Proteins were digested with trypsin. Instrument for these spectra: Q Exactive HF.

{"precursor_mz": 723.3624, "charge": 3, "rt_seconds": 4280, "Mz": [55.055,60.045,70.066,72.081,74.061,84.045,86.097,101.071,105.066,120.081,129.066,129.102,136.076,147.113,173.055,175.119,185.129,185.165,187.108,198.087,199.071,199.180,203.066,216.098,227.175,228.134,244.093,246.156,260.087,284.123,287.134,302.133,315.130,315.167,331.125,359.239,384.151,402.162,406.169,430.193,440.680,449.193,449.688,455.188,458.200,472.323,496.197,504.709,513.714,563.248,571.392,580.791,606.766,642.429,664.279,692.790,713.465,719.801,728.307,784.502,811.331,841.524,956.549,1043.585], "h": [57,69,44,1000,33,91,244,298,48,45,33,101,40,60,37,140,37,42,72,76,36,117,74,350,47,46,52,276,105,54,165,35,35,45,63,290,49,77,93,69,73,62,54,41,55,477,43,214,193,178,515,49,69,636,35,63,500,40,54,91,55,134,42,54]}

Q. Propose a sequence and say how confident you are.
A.
1. DGSTHAGNASQVSDGAAAVILAR	secure, 99%

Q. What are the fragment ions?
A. 60.045 (imm(S)), 72.081 (imm(V)), 74.061 (imm(T)), 84.045 (imm(Q-NH3)), 86.097 (imm(L/I)), 101.071 (imm(Q)), 129.066 (int(AG)), 173.055 (b2), 175.119 (y1), 185.129 (int(LA)), 187.108 (int(VS)), 198.087 (int(SQ-H2O)), 199.180 (int(IL-CO)), 203.066 (int(SD)), 216.098 (int(SQ)), 227.175 (int(IL)), 228.134 (int(QV)), 244.093 (int(DGA)), 246.156 (y2), 260.087 (b3), 284.123 (int(VSD-H2O)), 287.134 (int(ASQ)), 302.133 (int(VSD)), 315.130 (int(DGAA)), 315.167 (int(SQV)), 331.125 (int(SDGA)), 359.239 (y3), 406.169 (b9++), 430.193 (int(QVSD)), 440.680 (b10-H2O++), 449.688 (b10++), 472.323 (y4), 504.709 (b11-H2O++), 513.714 (b11++), 563.248 (b12++), 571.392 (y5), 606.766 (b13++), 642.429 (y6), 664.279 (b14++), 692.790 (b15++), 713.465 (y7), 719.801 (b16-NH3++), 728.307 (b16++), 784.502 (y8), 811.331 (b9), 841.524 (y9), 956.549 (y10), 1043.585 (y11)

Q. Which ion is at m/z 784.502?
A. m/z 784.502 = y8; the last 8 residues (AAAVILAR), charge 1+.